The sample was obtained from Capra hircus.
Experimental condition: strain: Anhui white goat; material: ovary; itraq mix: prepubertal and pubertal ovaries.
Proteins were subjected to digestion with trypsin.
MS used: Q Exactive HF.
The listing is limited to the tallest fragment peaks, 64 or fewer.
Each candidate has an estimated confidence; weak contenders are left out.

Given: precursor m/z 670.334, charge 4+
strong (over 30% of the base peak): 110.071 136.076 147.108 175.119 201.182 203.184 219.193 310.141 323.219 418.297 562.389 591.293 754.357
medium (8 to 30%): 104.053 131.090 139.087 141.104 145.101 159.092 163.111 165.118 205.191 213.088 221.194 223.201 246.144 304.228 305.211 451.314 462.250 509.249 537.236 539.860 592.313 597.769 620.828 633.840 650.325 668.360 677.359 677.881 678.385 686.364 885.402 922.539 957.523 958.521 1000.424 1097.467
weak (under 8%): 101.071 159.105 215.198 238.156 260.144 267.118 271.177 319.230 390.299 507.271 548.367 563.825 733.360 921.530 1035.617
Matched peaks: 110.071 is immonium H | 136.076 is immonium Y | 310.141 is internal PPD | 591.293 is y4 | 754.357 is y5 | 418.297 is b1 | 175.119 is y1 | 1097.467 is y8 | 885.402 is y6 | 462.250 is y3 | 677.359 is b10-H2O²⁺ | 305.211 is whole tag | 104.053 is immonium M | 1000.424 is y7 | 686.364 is b10²⁺ | 633.840 is b9-H2O²⁺ | 597.769 is y9²⁺ | 390.299 is a1 | 101.071 is immonium Q | 271.177 is y2-NH3
Match: [+304.2054]-LDGNHITQTSLPPDMYEC[+71.0371]LR (0.75)